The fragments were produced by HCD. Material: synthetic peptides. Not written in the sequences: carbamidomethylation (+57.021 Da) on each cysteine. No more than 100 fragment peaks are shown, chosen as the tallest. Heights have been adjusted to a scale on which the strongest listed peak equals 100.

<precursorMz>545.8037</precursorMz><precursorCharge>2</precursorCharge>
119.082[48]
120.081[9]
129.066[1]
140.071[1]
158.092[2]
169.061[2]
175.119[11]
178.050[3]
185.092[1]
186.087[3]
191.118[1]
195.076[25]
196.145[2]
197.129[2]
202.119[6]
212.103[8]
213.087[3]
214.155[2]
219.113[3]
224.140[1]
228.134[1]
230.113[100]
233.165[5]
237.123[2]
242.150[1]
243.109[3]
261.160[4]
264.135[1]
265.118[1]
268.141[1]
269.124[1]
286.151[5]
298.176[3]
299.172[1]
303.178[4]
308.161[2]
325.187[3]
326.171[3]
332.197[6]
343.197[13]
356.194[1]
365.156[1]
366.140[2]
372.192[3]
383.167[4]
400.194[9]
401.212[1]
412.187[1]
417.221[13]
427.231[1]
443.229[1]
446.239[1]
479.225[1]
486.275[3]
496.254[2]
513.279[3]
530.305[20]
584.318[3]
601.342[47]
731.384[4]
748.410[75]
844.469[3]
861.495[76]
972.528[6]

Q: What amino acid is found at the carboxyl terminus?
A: R, that is, arginine.

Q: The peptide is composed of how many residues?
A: 9 amino acid residues.

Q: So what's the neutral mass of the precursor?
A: Evaluating 2 × (m/z − 1.00728) gives 1089.593 Da.

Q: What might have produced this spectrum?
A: TQLFALNQR (very strong)

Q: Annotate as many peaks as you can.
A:
ion	m/z
b(2)	230.113
y(7)	861.495
y(6)	748.410
y(5)	601.342
y(4)	530.305
b(3)	343.197
y(3)	417.221
y(1)	175.119
y(3)-NH3	400.194
imm(F)	120.081
b(2)-H2O	212.103
internal LFA	332.197
a(2)	202.119
y(8)-NH3	972.528
y(2)-NH3	286.151
internal LF-CO	233.165
internal LF	261.160
y(2)	303.178
y(6)-NH3	731.384
internal NQ	243.109
y(4)-NH3	513.279
internal FA	219.113
y(7)-NH3	844.469
b(2)-NH3	213.087
y(5)-NH3	584.318
b(3)-H2O	325.187
b(3)-NH3	326.171
y(1)-NH3	158.092
internal QL-CO	214.155
internal ALN	299.172
internal FA-CO	191.118
internal FALN	446.239
internal QL	242.150
internal LNQ	356.194
internal LN	228.134
internal ALNQ	427.231

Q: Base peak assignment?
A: m/z 230.113 is labelled b(2), which refers to the first 2 residues (TQ), charge 1+.